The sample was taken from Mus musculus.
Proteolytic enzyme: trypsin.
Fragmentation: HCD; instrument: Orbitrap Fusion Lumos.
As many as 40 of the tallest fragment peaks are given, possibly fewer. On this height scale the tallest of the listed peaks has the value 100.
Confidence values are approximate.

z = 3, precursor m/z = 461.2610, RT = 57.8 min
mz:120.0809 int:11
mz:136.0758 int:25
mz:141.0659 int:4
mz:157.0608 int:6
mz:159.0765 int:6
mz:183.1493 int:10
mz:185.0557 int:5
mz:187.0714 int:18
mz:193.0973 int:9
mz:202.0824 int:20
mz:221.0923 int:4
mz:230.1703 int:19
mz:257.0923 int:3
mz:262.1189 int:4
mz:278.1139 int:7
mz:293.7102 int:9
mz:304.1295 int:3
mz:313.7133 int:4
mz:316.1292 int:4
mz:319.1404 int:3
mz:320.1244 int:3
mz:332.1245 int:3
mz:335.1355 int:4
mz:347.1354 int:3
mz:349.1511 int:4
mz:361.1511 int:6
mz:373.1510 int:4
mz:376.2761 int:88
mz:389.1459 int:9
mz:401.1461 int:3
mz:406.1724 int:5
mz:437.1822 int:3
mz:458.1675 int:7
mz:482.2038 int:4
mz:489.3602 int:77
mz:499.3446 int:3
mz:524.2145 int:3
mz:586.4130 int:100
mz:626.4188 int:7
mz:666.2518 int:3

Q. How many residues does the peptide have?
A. 10 amino acid residues.

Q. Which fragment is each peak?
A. y1 376.2761, y2 489.3602, y3 586.4130, y3++ 293.7102, b2 202.0824, b3 349.1511, b4 406.1724, b2-NH3 185.0557, b3-NH3 332.1245, b4-NH3 389.1459, b6-NH3 666.2518, GY-CO internal 193.0973, GY internal 221.0923, NF internal 262.1189, YN internal 278.1139, NFG internal 319.1404, GYN internal 335.1355, NFGY internal 482.2038, immonium F 120.0809, immonium Y 136.0758, tag ion 230.1703

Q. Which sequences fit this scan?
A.
  SNFGYNIPLK[TMT6plex] | confident, 99%

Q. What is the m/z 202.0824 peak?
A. m/z 202.0824 represents b2, namely the first 2 residues (SN), charge 1+.

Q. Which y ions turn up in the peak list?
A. y1, y2 and y3.

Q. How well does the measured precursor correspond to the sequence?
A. m/z calculated: 461.2608. Resulting error: +0.5 ppm.